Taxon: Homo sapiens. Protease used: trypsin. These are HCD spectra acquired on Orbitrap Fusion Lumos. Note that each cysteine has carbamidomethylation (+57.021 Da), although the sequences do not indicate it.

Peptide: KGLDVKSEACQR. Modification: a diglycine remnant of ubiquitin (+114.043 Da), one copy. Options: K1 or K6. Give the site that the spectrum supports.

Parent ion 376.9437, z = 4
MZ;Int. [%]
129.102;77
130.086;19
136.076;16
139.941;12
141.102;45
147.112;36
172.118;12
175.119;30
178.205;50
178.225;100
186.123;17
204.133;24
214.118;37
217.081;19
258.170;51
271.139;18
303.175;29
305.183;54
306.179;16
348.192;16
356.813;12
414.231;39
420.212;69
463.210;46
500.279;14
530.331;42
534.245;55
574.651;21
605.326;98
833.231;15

Checked against b2 at 186.123 and b4 at 414.231: K6 fits, no fit for K1. The peptide is KGLDVK[+114.0429]SEACQR, with the modification on K6.

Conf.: 0.98
Matched peaks:
141.102  b3-H2O++
175.119  y1
186.123  b2
303.175  y2
348.192  b9+++
414.231  b4
463.210  y3
534.245  y4